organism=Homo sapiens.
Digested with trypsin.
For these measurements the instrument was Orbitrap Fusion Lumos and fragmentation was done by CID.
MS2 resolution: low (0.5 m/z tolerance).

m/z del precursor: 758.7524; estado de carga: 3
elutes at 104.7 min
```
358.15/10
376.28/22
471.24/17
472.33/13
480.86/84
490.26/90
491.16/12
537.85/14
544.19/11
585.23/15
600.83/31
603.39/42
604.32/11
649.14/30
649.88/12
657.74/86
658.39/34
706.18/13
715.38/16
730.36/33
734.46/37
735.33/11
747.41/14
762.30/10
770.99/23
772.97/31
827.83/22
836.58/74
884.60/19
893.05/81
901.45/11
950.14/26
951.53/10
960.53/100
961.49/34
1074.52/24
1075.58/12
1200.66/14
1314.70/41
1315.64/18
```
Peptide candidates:
1. MQLK(+229.16)PMEINPEMLNK(+229.16) (secure)
PTMs: a TMT 6/10/11-plex tag on K4 and a TMT 6/10/11-plex tag on K15; Chemical formula: C94[13C]8H174N22[15N]2O27S3; Calculated monoisotopic mass: 2273.2351 Da; Explained intensity: 82%; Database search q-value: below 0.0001; Measured neutral mass: 2273.235 Da; Order not fixed by the main ion series: M1-L3, P5-E7, P10-E11
Fragment ions: 960.53 is y6 | 490.26 is y2 | 657.74 is b9^2 | 480.86 is y6^2 | 893.05 is b13^2 | 836.58 is b12^2 | 603.39 is y3 | 1314.70 is b9 | 734.46 is y4 | 961.49 is y6 isotope | 730.36 is b4 | 600.83 is b8^2 | 772.97 is y11^2 | 950.14 is b14^2 | 1074.52 is y7 | 770.99 is b11^2 | 376.28 is y1 | 1315.64 is b9 isotope | 715.38 is y14^3 or y10-H2O^2 | 537.85 is y7^2 | 1200.66 is b8 | 491.16 is y2 isotope | 1075.58 is y7 isotope | 544.19 is b7^2 | 735.33 is y4 isotope | 604.32 is y3 isotope | 951.53 is y12^2